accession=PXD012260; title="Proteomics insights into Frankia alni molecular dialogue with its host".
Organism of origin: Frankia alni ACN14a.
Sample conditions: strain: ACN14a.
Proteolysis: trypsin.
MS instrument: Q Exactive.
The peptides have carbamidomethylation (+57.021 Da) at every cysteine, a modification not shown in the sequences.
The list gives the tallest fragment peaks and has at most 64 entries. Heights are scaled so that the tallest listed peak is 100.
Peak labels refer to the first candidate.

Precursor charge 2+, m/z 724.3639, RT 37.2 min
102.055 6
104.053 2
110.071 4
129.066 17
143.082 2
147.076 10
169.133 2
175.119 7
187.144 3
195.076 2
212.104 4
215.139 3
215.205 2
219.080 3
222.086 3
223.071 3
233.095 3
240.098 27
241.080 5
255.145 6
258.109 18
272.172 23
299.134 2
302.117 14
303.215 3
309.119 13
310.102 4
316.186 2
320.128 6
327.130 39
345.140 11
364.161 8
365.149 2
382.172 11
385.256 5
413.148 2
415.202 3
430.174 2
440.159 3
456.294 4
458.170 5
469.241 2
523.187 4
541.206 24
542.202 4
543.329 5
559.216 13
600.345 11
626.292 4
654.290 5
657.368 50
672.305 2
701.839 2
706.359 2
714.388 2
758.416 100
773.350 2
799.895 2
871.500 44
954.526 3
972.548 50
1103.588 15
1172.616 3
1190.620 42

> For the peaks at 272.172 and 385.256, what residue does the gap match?
The gap equals 113.084 and corresponds to leucine or isoleucine (L/I), which has a residue mass of 113.084.

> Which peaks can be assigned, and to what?
- a1, 102.055
- imm M, 104.053
- y1, 175.119
- internal TI-CO, 187.144
- internal TI, 215.139
- internal SM, 219.080
- internal MT, 233.095
- b2-H2O, 240.098
- b2-NH3, 241.080
- y2-NH3, 255.145
- b2, 258.109
- y2, 272.172
- internal SMT-H2O, 302.117
- internal TIT, 316.186
- internal SMT, 320.128
- b3-H2O, 327.130
- b3, 345.140
- y3, 385.256
- y4, 456.294
- b4-H2O, 458.170
- y5, 543.329
- b5-H2O, 559.216
- y6, 600.345
- y7, 657.368
- b6-H2O, 672.305
- y8, 758.416
- b7-H2O, 773.350
- y9, 871.500
- y10, 972.548
- y11, 1103.588
- y12-H2O, 1172.616
- y12, 1190.620

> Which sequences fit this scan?
EQSMTITGGSALPR
Confidence in the match: 0.99

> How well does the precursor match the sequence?
Against the calculated m/z of 724.3641, the error is -0.3 ppm.

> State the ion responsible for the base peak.
At m/z 758.416: y8, corresponding to the last 8 residues (TGGSALPR), charge 1+.